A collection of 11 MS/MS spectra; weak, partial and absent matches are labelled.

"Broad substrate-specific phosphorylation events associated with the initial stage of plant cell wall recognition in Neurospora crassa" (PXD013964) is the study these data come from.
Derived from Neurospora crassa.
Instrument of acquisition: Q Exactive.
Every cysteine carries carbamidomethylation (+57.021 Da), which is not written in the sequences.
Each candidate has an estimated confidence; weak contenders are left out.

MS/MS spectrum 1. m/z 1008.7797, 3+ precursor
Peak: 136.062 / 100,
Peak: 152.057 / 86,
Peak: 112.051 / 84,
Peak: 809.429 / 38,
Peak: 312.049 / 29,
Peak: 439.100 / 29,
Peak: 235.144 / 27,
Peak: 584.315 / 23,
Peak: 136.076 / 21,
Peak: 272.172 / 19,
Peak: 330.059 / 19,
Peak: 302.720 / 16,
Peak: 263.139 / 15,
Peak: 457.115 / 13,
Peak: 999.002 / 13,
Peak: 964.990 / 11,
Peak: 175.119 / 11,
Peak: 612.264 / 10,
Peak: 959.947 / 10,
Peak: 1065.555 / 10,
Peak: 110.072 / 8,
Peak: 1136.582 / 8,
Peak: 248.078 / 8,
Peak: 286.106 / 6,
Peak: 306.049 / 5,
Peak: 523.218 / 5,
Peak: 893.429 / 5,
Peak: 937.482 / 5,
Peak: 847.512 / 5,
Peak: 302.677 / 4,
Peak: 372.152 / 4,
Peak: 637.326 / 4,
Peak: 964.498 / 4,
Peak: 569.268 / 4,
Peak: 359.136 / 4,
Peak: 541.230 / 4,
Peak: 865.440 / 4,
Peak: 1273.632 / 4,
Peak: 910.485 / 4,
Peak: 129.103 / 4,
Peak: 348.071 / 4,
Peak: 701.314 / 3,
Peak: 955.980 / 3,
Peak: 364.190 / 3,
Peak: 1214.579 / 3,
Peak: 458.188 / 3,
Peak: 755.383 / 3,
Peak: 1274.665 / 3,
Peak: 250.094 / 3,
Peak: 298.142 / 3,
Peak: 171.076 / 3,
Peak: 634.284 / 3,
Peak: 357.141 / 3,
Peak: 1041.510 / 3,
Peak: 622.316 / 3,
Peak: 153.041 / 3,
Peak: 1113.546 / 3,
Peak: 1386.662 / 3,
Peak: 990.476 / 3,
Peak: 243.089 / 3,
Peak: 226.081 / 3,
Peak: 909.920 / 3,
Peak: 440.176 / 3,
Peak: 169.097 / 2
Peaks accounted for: 175.119 is y_1+ | 272.172 is y_2+ | 584.315 is y_5+ | 809.429 is y_7+ | 937.482 is y_8+ | 1065.555 is y_9+ | 1136.582 is y_10+ | 1273.632 is y_11+ | 637.326 is y_11++ | 865.440 is y_15++ | 964.498 is y_17++ | 263.139 is b_2+ | 364.190 is b_3+ | 955.980 is y_17-NH3++ | 999.002 is y_18-H3PO4++ | 634.284 is b_6-H3PO4+ | 235.144 is a_2+ | 110.072 is Imm-H | 136.076 is Imm-Y
Proposed peptides:
1. YVTSNS[+79.9663]PTS[+79.9663]PTTVQQHAQQPQPSQPR (0.70)
2. YVTS[+79.9663]NSPTS[+79.9663]PTTVQQHAQQPQPSQPR (0.20)
Localization is not certain.
Precursor neutral mass: 3023.317 Da

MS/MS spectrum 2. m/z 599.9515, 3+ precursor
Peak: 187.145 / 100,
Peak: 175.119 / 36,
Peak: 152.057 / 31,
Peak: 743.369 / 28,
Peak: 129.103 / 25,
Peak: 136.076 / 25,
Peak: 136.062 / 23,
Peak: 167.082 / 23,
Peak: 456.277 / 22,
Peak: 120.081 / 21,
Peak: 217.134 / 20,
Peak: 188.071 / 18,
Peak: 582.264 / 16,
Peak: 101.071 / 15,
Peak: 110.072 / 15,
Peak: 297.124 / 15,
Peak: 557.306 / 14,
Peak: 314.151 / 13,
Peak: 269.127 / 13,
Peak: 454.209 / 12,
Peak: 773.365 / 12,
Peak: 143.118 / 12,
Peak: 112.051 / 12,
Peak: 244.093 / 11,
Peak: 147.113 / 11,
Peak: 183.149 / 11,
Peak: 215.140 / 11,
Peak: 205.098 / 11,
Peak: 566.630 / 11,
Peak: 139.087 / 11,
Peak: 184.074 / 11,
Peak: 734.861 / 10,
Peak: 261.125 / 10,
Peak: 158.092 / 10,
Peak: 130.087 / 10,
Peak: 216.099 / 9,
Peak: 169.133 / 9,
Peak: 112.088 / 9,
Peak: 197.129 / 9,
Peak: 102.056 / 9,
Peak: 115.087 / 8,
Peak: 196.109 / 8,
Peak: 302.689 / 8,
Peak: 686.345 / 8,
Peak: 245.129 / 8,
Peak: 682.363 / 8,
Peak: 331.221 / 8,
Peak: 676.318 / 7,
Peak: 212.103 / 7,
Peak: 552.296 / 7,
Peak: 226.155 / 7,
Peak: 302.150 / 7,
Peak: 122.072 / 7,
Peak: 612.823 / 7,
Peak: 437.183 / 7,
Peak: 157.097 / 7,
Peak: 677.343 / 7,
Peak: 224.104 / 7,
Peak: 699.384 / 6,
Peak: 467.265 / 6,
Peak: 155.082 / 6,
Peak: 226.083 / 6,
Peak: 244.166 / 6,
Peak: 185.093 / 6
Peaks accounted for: 175.119 is y_1+ | 331.221 is y_2+ | 215.140 is b_2+ | 158.092 is y_1-NH3+ | 699.384 is y_6-H3PO4+ | 456.277 is y_8-H3PO4++ | 557.306 is y_10-H3PO4++ | 686.345 is y_12-H3PO4++ | 743.369 is y_13-H3PO4++ | 197.129 is b_2-H2O+ | 187.145 is a_2+ | 437.183 is internal LVGS[+79.9663] | 102.056 is Imm-E | 112.088 is Imm-R-NH3
Proposed peptides:
1. TLNEESDLVGS[+79.9663]LERR (0.95)
Chemical formula: C70H121N22O31P; Monoisotopic mass: 1796.8306 Da; Error: +1.2 ppm; Backbone bonds with an ion: 3 of 14; Precursor neutral mass: 1796.833 Da

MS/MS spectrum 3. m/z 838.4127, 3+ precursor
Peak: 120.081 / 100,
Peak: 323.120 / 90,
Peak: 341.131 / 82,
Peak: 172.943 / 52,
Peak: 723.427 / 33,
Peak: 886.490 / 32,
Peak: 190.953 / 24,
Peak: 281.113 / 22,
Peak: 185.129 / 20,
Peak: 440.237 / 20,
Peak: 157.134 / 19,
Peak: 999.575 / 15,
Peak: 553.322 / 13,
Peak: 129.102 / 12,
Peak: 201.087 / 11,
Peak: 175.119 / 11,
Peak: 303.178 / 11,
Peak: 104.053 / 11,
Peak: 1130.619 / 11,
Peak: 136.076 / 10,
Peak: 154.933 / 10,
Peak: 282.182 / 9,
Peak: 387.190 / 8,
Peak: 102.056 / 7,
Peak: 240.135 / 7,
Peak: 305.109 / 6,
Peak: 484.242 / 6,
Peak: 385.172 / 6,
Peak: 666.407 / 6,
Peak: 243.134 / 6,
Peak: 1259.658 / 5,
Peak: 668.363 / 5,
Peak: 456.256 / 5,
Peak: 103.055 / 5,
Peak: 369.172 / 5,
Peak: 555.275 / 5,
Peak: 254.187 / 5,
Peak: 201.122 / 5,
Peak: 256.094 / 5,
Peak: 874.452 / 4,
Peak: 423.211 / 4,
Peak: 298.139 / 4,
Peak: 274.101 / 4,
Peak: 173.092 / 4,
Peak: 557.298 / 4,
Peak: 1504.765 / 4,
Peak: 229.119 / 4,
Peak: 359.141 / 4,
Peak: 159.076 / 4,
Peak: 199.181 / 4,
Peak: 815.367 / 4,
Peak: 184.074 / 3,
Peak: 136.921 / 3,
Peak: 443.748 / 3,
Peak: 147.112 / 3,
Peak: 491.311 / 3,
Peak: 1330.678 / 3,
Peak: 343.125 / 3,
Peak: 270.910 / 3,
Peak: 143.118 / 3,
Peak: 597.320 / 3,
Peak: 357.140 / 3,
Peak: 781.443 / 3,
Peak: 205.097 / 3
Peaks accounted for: no assignments
Proposed peptides: none found
Precursor neutral mass: 2512.216 Da

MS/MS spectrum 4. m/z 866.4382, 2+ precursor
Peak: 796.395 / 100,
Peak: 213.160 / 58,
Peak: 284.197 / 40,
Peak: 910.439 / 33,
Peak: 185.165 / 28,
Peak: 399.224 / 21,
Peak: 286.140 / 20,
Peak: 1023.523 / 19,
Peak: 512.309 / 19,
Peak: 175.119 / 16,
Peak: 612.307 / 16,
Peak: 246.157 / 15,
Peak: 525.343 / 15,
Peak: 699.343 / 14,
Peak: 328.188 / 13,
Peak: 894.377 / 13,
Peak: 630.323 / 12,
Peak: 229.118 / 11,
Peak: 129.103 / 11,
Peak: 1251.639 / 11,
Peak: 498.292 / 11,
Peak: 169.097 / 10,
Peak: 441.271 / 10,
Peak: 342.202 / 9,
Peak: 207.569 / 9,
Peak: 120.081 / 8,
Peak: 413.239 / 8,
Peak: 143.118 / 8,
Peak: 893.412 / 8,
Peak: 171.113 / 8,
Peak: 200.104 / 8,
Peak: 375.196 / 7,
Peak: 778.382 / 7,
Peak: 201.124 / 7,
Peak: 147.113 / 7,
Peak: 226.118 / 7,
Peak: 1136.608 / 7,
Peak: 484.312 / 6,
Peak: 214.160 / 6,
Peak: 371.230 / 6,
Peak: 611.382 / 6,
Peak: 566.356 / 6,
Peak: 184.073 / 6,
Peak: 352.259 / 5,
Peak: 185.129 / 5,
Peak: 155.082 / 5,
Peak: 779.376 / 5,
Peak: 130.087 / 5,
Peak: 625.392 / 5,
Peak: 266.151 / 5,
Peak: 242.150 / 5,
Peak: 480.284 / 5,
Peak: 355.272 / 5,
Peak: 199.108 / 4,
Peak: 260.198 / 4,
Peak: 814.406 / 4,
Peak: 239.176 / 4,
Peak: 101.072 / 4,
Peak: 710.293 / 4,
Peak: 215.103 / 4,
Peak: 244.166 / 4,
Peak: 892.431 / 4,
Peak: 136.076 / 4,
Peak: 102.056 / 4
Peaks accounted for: 175.119 is y_1+ | 246.157 is y_2+ | 375.196 is y_3+ | 710.293 is y_6+ | 894.377 is y_8+ | 213.160 is b_2+ | 284.197 is b_3+ | 498.292 is b_5+ | 611.382 is b_6+ | 612.307 is y_6-H3PO4+ | 699.343 is y_7-H3PO4+ | 796.395 is y_8-H3PO4+ | 910.439 is y_9-H3PO4+ | 1023.523 is y_10-H3PO4+ | 1136.608 is y_11-H3PO4+ | 1251.639 is y_12-H3PO4+ | 480.284 is b_5-H2O+ | 185.165 is a_2+ | 143.118 is internal AV-CO | 169.097 is internal PA | 171.113 is internal AV | 185.129 is internal LA | 201.124 is internal DL-CO | 215.103 is internal VD | 229.118 is internal DL | 286.140 is internal AVD | 328.188 is internal VDL | 342.202 is internal DLL | 399.224 is internal LAVD | 441.271 is internal VDLL | 102.056 is Imm-E | 214.160 is b_2+ isotope
Proposed peptides:
1. VLAVDLLNPSPAS[+79.9663]EAR (0.60)
2. VLAVDLLNPS[+79.9663]PASEAR (0.35)
Localization is not certain.
Precursor neutral mass: 1730.862 Da

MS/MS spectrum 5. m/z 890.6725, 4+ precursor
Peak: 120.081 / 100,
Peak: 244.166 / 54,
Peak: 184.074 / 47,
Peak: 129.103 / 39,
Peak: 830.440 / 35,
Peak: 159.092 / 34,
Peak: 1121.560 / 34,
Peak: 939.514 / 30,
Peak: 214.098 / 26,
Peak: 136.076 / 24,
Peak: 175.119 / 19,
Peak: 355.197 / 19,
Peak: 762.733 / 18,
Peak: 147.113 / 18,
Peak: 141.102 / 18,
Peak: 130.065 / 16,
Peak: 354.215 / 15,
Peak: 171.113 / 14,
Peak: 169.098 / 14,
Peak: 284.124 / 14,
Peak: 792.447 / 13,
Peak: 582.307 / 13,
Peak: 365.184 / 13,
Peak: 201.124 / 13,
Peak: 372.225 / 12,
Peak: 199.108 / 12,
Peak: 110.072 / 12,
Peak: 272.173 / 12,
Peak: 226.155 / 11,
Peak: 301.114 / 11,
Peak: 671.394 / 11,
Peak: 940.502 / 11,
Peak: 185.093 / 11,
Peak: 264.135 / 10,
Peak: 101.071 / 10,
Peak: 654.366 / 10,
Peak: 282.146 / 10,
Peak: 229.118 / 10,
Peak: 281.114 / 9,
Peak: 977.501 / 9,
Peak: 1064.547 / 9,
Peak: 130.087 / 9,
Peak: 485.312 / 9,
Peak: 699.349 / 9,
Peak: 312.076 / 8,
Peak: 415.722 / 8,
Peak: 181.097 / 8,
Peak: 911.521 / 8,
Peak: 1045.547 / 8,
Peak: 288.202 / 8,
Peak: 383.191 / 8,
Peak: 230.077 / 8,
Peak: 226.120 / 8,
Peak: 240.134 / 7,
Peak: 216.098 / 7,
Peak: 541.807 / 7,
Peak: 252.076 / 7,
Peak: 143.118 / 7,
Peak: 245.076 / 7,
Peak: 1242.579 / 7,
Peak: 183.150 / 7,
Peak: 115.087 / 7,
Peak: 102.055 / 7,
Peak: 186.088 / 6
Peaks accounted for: no assignments
Proposed peptides: no reliable match
Precursor neutral mass: 3558.661 Da

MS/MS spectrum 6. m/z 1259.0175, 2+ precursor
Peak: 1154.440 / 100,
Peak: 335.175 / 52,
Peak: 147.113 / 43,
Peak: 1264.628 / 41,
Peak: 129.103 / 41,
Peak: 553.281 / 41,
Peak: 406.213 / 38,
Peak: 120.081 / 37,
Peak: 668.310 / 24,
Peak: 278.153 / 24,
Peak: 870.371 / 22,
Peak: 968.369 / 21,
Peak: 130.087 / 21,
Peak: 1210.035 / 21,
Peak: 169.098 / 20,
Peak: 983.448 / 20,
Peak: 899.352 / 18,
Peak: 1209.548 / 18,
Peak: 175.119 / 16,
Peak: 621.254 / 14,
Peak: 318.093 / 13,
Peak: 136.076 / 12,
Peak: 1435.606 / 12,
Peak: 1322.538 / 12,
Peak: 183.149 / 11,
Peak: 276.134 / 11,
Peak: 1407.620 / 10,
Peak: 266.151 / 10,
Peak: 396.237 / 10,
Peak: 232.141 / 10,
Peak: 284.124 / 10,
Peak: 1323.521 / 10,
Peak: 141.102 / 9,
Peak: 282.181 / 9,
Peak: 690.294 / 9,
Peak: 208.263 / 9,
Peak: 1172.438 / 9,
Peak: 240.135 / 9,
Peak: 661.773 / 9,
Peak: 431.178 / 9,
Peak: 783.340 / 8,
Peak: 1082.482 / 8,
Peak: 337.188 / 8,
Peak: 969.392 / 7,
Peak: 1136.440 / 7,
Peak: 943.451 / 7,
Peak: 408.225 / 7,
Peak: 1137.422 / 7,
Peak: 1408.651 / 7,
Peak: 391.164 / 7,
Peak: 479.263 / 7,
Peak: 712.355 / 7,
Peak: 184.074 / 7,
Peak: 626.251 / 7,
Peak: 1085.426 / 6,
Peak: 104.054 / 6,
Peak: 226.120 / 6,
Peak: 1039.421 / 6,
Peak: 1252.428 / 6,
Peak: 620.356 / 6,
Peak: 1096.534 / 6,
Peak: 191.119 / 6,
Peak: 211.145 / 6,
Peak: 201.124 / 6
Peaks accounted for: no assignments
Proposed peptides: no reliable match
Precursor neutral mass: 2516.020 Da

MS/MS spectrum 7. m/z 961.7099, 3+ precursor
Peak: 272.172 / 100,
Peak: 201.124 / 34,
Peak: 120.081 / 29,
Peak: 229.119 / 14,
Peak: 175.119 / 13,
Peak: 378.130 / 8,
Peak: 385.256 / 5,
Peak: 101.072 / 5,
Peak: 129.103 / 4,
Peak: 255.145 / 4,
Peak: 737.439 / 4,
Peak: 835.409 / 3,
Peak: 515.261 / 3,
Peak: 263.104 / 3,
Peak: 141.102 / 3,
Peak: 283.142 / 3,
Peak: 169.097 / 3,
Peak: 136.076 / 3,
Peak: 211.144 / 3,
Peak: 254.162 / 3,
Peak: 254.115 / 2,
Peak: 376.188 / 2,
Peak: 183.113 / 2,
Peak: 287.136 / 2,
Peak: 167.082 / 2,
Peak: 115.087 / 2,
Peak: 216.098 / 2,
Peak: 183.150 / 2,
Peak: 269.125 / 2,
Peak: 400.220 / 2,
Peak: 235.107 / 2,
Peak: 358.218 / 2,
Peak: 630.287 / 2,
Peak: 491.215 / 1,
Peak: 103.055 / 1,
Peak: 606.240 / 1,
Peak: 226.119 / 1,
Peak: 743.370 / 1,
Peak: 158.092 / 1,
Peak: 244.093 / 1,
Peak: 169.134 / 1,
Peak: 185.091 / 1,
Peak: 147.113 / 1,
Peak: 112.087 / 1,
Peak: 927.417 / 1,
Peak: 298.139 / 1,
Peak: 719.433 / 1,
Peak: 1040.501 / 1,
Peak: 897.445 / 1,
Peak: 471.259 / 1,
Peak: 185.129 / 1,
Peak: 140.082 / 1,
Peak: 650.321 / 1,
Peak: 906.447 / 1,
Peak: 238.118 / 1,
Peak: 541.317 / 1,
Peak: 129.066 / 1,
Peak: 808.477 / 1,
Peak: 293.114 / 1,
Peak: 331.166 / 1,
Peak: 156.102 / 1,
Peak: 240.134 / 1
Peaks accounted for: no assignments
Proposed peptides: none found
Precursor neutral mass: 2882.108 Da

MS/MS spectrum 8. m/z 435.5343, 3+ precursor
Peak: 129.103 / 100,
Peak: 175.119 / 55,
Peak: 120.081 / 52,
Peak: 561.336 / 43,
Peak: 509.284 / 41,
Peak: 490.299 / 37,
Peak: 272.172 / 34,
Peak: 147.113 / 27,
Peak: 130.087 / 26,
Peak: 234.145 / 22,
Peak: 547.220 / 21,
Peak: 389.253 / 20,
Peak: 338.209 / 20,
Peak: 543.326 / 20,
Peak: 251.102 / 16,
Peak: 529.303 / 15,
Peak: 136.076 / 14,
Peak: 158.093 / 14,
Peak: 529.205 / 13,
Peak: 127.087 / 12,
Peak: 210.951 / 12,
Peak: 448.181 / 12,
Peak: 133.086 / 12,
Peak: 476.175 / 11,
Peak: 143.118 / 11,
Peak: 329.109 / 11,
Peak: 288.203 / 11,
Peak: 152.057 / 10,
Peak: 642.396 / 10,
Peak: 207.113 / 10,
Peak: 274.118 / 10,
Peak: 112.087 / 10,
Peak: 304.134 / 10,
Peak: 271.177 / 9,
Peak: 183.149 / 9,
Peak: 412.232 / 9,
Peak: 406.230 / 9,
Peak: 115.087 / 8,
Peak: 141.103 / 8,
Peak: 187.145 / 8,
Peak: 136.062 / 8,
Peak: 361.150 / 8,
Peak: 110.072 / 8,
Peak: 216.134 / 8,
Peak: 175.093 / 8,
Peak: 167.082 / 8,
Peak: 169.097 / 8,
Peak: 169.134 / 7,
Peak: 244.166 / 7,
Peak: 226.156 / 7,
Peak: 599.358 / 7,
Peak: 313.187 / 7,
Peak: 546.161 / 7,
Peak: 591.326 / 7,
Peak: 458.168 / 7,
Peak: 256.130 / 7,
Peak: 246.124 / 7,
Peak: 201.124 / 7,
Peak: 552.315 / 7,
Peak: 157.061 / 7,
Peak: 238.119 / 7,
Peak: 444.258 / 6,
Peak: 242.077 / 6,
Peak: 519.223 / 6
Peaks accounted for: 175.119 is y_1+ | 288.203 is y_2+ | 389.253 is y_3+ | 490.299 is y_4+ | 561.336 is y_5+ | 158.093 is y_1-NH3+ | 271.177 is y_2-NH3+ | 543.326 is y_5-H2O+ | 642.396 is y_6-H2O+ | 329.109 is b_4-H3PO4+ | 476.175 is b_5-H3PO4+ | 547.220 is b_6-H3PO4+ | 112.087 is Imm-R-NH3 | 120.081 is Imm-F
Proposed peptides:
1. S[+79.9663]DSGFAVATTLR (0.55)
2. SDS[+79.9663]GFAVATTLR (0.45)
Localization is not certain.
Precursor neutral mass: 1303.581 Da

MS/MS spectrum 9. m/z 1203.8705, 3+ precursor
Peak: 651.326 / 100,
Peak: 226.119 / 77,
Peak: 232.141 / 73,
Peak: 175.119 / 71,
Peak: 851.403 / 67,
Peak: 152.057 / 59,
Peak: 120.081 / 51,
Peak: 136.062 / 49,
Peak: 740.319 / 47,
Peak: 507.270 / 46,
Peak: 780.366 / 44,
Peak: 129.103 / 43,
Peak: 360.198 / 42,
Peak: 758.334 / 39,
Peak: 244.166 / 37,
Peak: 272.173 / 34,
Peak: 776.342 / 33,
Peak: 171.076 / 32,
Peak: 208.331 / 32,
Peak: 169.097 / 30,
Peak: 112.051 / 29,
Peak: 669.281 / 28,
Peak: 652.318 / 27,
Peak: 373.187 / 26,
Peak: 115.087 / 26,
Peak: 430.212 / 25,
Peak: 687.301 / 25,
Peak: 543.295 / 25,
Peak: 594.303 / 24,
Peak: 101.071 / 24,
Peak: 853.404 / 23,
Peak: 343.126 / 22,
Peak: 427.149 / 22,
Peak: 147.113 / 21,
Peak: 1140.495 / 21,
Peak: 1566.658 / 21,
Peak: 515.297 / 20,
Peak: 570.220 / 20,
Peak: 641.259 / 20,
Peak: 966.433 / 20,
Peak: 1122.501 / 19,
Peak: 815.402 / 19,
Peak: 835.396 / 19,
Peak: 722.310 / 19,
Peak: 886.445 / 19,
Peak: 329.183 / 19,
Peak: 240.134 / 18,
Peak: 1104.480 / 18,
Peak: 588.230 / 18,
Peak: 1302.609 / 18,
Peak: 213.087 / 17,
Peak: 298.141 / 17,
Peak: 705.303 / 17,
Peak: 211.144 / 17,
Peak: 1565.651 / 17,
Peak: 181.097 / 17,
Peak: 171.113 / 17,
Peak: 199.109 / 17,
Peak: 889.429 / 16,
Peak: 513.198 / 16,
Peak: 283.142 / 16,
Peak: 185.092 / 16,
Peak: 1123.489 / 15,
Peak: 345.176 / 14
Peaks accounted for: no assignments
Proposed peptides: not identified
Precursor neutral mass: 3608.590 Da

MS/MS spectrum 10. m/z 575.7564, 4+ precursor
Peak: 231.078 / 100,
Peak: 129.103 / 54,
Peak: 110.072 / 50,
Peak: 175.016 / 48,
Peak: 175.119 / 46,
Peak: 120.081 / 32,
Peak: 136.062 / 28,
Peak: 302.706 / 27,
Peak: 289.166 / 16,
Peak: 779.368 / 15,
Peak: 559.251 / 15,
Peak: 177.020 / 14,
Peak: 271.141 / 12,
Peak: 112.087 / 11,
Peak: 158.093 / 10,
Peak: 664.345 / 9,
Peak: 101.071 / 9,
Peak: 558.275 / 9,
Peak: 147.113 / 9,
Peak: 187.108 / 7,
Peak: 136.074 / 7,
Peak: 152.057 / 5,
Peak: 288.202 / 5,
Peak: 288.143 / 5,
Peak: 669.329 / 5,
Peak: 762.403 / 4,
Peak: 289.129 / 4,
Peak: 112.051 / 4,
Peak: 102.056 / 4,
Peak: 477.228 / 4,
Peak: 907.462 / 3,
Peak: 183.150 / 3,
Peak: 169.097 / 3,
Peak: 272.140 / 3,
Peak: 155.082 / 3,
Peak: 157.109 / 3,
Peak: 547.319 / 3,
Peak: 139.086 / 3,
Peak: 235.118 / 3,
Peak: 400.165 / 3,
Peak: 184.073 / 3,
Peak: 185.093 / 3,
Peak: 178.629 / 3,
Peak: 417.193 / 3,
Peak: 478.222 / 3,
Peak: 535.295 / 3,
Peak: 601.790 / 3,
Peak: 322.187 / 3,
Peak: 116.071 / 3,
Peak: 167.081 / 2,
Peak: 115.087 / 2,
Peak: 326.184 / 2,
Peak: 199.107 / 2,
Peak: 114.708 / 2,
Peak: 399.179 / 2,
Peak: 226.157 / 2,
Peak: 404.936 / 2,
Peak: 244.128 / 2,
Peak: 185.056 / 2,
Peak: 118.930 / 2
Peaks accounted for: no assignments
Proposed peptides: none found
Precursor neutral mass: 2298.996 Da

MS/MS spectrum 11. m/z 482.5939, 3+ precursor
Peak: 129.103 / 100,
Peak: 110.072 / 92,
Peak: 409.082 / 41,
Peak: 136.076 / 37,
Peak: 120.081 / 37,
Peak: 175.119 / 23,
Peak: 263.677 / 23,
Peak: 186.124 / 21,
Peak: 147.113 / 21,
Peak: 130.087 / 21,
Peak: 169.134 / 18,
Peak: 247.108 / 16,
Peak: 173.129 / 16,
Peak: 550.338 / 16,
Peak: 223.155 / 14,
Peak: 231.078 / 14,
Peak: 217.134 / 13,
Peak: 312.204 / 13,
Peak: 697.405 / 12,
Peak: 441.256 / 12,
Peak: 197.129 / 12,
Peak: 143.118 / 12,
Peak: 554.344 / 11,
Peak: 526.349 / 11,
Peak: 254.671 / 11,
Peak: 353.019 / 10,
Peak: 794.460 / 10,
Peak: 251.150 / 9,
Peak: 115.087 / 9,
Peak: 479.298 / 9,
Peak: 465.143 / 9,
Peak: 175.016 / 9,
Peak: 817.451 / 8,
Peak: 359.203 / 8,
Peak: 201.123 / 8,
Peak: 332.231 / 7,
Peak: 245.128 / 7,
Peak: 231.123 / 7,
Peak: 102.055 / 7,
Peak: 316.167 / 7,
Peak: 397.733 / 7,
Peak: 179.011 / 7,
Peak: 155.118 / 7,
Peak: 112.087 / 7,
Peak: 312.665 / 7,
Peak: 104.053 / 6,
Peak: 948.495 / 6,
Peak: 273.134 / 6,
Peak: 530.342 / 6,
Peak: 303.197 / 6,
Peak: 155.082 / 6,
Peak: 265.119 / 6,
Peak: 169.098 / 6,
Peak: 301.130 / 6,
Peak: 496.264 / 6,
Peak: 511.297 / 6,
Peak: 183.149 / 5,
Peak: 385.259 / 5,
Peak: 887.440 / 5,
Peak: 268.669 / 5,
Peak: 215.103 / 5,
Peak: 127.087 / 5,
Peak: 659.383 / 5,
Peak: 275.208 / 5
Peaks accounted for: 147.113 is y_1+ | 275.208 is y_2+ | 332.231 is y_3+ | 479.298 is y_4+ | 550.338 is y_5+ | 697.405 is y_6+ | 794.460 is y_7+ | 397.733 is y_7++ | 129.103 is y_1-H2O+ | 130.087 is y_1-NH3+ | 441.256 is b_4-H3PO4+ | 554.344 is b_5-H3PO4+ | 112.087 is Imm-R-NH3 | 120.081 is Imm-F
Proposed peptides:
1. RKSS[+79.9663]LPFAFGKK (0.55)
2. RKS[+79.9663]SLPFAFGKK (0.45)
Localization is not certain.
Precursor neutral mass: 1444.760 Da